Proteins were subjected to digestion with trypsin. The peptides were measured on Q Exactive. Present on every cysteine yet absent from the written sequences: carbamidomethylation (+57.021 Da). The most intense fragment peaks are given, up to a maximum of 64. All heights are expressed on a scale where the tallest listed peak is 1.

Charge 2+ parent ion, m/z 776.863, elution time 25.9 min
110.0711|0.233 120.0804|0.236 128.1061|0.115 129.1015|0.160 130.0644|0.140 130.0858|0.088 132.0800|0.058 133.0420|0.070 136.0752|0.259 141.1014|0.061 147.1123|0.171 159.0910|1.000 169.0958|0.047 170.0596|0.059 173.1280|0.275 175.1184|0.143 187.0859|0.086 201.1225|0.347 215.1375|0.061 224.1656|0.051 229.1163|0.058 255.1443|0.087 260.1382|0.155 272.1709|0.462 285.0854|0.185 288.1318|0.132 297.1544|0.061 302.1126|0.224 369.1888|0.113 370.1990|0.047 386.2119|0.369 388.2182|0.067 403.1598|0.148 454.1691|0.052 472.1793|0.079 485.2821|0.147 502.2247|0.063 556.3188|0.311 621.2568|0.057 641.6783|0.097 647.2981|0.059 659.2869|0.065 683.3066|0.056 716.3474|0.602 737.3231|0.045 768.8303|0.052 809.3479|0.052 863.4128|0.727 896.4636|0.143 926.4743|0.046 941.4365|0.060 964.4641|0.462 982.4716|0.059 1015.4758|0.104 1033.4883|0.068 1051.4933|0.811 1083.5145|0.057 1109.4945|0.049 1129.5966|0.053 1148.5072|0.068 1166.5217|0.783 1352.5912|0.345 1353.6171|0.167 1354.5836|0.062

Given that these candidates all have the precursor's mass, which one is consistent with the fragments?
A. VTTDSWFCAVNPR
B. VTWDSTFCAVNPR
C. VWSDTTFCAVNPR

Selected: B, VTWDSTFCAVNPR. A count of matched b and y ions gives 9 for A, 13 for B and 8 for C.

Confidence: very high, 99%
Annotation: 175.1184 = y1 +R, 272.1709 = y2 +P, 386.2119 = y3 +N, 485.2821 = y4 +V, 556.3188 = y5 +A, 716.3474 = y6 +C, 863.4128 = y7 +F, 964.4641 = y8 +T, 1051.4933 = y9 +S, 1166.5217 = y10 +D, 1352.5912 = y11 +W, 201.1225 = b2 +VT, 502.2247 = b4 +WD, 255.1443 = y2-NH3, 1033.4883 = y9-H2O, 1148.5072 = y10-H2O, 369.1888 = b3-H2O, 173.1280 = a2, 260.1382 = int TW-CO, 288.1318 = int TW, 302.1126 = int WD, 403.1598 = int TWD, 120.0804 = immonium F, 133.0420 = immonium C(cam), 159.0910 = immonium W